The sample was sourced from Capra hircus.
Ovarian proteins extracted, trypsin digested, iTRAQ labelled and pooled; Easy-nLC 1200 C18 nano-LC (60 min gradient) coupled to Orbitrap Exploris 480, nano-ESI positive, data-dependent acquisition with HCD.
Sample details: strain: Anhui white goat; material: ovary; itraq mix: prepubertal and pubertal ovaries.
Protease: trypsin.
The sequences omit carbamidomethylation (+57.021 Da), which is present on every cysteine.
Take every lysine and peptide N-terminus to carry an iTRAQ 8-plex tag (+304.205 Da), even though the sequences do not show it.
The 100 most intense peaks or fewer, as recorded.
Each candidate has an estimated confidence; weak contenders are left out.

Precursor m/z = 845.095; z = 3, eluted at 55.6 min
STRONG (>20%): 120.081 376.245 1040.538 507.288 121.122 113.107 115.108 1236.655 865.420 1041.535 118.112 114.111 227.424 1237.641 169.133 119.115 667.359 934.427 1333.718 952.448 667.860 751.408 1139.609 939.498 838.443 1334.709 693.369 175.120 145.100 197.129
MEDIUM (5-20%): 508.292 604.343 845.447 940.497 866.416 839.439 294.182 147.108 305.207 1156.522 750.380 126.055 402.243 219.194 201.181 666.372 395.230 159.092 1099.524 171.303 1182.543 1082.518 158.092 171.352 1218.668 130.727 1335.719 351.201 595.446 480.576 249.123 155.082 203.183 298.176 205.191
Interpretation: AMWGDSFTPPVTTSFTTGGLR [99%]
Intensity explained: 75%
Backbone bonds with an ion: 17 of 20
Annotation: tag reporter = 113.107, tag reporter = 114.111, tag reporter = 115.108, tag reporter = 118.112, tag reporter = 119.115, tag reporter = 121.122, y1-NH3 = 158.092, Imm-W = 159.092, internal-PV-CO = 169.133, y1 = 175.120, internal-PV = 197.129, internal-FT = 249.123, internal-PPV = 294.182, internal-PVT = 298.176, b1 = 376.245, internal-TPPV = 395.230, y4 = 402.243, b2 = 507.288, b2 13C = 508.292, y6 = 604.343, y13++ = 667.359, y13++ 13C = 667.860, b3 = 693.369, b4 = 750.380, y7 = 751.408, y8 = 838.443, b5 = 865.420, b5 13C = 866.416, b6-H2O = 934.427, y9 = 939.498, y9 13C = 940.497, b6 = 952.448, y10 = 1040.538, y10 13C = 1041.535, b7 = 1099.524, y11 = 1139.609, b8-H2O = 1182.543, y12-H2O = 1218.668, y12 = 1236.655, y13 = 1333.718, y13 13C = 1334.709, y13 13C2 = 1335.719